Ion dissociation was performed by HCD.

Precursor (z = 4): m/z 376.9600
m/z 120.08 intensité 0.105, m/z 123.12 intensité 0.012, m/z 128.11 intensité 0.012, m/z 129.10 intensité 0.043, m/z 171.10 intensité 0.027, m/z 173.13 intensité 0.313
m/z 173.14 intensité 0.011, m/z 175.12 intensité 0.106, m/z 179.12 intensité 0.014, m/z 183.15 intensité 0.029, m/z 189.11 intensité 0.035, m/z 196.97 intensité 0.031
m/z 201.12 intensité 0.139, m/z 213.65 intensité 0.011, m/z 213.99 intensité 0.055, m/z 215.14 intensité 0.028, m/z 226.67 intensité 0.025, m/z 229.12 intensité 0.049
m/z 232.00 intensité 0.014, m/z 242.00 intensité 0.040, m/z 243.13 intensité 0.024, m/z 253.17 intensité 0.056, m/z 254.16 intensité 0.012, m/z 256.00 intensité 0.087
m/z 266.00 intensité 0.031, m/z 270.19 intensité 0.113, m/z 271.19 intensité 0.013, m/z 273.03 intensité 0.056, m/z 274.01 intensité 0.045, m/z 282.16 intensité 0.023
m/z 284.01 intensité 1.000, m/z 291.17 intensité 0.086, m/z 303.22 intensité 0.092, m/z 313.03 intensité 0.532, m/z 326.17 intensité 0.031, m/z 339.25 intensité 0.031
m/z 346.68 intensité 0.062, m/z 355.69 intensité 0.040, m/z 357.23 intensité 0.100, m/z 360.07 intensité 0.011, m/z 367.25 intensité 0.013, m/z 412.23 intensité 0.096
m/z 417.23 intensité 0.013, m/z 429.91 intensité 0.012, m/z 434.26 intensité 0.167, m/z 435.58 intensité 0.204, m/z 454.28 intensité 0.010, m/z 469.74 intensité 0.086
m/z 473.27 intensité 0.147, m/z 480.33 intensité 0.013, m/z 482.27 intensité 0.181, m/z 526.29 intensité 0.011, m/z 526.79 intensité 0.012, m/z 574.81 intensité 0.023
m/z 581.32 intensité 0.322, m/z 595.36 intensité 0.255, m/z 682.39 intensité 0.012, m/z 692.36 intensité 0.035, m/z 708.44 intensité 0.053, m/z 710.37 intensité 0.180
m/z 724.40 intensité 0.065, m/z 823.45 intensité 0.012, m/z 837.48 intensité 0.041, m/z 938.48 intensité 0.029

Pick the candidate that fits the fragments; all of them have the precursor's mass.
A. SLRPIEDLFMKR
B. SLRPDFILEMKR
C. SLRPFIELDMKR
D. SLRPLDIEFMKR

Option D.

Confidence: 0.90
Fragment assignments:
  175.12 y1 +R
  303.22 y2 +K
  434.26 y3 +M
  581.32 y4 +F
  291.17 y4^2+
  710.37 y5 +E
  355.69 y5^2+
  823.45 y6 +I
  412.23 y6^2+
  938.48 y7 +D
  469.74 y7^2+
  526.29 y8^2+ +L
  574.81 y9^2+ +P
  435.58 y10^3+ +R
  473.27 y11^3+ +L
  201.12 b2 +SL
  357.23 b3 +R
  179.12 b3^2+
  454.28 b4 +P
  682.39 b6 +LD
  417.23 y3-NH3
  692.36 y5-H2O
  346.68 y5-H2O^2+
  173.13 a2
  215.14 internal IE-CO
  229.12 internal LD
  243.13 internal IE
  254.16 internal RP
  326.17 internal PLD
  367.25 internal LRP
  480.33 internal LRPL
  482.27 internal RPLD
  120.08 immonium F
  526.79 y8^2+ isotope